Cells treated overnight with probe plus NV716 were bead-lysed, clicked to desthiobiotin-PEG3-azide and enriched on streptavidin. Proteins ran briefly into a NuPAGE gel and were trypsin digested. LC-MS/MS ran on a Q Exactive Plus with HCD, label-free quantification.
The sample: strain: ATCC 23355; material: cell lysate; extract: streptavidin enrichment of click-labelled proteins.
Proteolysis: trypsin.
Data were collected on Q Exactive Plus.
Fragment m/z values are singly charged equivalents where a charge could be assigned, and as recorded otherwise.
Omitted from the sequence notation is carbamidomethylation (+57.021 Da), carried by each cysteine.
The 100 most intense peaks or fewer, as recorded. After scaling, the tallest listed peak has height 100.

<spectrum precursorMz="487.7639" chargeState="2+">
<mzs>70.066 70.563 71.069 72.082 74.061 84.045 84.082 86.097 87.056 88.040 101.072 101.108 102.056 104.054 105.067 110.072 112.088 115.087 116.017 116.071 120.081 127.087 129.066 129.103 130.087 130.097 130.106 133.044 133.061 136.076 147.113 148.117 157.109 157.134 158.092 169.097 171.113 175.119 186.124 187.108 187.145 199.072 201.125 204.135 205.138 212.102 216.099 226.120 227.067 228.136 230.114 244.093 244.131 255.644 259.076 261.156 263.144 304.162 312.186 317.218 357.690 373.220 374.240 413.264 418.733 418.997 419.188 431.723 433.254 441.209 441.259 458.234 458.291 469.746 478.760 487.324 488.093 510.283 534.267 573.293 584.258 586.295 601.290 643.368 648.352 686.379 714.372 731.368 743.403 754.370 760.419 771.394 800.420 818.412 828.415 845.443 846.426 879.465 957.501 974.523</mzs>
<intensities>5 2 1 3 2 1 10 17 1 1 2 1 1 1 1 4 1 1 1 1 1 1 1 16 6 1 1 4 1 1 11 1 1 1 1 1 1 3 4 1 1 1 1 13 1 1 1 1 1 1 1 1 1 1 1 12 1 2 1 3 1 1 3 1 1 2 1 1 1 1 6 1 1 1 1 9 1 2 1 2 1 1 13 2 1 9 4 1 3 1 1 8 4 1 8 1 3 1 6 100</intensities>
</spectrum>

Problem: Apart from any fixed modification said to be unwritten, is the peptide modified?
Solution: No, nothing to report.

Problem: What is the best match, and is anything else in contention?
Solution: RGGGLCLGGK, probability 99%

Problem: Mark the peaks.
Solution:
precursor 974.523
imm(L/I) 86.097
y1-H2O 129.103
b6 601.290
y2 204.135
y3 261.156
y1 147.113
imm(K-NH3) 84.082
a7 686.379
b9 828.415
b8 771.394
y1-NH3 130.087
b5 441.259
b7 714.372
y2-H2O 186.124
imm(C(cam)) 133.044
a9 800.420
a8 743.403
y4 374.240
a6 573.293
y5 534.267
y9 818.412
y2-NH3 187.108
a5 413.264
imm(R-NH3) 112.088
y2 isotope 205.138
b6-NH3 584.258
y3-NH3 244.131
y1-H2O isotope 130.106
imm(K) 101.108
b8-NH3 754.370
y1 isotope 148.117
internal GGL 228.136
precursor-H2O++ 478.760
b7++ 357.690